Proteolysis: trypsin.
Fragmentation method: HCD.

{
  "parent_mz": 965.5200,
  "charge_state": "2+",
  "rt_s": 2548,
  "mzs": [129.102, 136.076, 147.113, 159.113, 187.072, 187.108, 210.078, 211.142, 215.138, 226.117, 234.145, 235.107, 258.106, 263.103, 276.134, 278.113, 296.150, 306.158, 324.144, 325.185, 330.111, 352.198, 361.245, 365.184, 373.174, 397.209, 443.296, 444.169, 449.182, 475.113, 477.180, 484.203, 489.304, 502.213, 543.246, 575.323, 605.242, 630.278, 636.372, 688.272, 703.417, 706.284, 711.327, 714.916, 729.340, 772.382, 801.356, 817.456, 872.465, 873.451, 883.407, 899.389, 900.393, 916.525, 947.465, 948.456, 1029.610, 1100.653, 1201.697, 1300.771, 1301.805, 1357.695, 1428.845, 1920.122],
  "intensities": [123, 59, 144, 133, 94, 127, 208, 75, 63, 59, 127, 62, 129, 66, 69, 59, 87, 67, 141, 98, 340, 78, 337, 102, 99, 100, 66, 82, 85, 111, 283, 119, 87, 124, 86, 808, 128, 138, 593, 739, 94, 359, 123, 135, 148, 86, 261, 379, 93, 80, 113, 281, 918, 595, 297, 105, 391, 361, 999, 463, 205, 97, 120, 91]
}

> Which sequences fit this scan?
SVADEQVTAIVNKPLMSK
Match probability: 99%

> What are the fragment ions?
129.102 = y1-H2O, 147.113 = y1, 159.113 = a2, 187.072 = AD internal, 187.108 = b2, 211.142 = PL internal, 234.145 = y2, 258.106 = EQ internal, 365.184 = y3, 373.174 = b4, 444.169 = ADEQ internal, 484.203 = b5-H2O, 502.213 = b5, 575.323 = y5, 630.278 = b6, 703.417 = y6, 711.327 = b7-H2O, 714.916 = y13++, 729.340 = b7, 817.456 = y7, 872.465 = y16++, 883.407 = b9-H2O, 916.525 = y8, 1029.610 = y9, 1100.653 = y10, 1201.697 = y11, 1300.771 = y12

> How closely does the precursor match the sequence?
The calculated value is m/z 965.5193, and the resulting error is +0.7 ppm.